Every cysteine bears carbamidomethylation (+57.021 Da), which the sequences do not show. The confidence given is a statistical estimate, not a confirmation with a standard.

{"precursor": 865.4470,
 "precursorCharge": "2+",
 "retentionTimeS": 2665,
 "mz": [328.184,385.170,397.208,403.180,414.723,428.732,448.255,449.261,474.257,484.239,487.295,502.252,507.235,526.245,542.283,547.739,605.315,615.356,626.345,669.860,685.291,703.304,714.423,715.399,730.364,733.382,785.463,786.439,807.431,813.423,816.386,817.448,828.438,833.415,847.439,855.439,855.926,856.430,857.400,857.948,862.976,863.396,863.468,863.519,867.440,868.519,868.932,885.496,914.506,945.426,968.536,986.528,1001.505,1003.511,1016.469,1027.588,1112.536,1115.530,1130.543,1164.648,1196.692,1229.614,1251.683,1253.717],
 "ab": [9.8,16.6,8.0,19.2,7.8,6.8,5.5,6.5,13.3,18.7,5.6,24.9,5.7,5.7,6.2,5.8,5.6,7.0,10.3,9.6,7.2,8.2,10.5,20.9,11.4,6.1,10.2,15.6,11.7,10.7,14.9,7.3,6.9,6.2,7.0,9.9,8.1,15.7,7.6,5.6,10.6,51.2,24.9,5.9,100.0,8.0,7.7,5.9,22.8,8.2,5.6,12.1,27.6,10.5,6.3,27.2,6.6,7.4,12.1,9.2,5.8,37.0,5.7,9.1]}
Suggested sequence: DLYSSHLEAVQNVVR, 0.99
Modifications: none; Precursor error: -0.0 ppm; Explained intensity: 21%; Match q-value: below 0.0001; Order not fixed by the main ion series: D1-Y3, N12-R15
Fragment ions: 487.30 y4; 615.36 y5; 714.42 y6; 785.46 y7; 914.51 y8; 1027.59 y9; 1164.65 y10; 1251.68 y11; 626.35 y11++; 669.86 y12++; 703.30 b6; 816.39 b7; 945.43 b8; 1016.47 b9; 1115.53 b10; 685.29 b6-H2O

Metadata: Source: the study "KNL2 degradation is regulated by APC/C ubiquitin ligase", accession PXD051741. In terms of species, the sample is from Arabidopsis thaliana. Digestion: trypsin. What were the spectra measured on? maXis.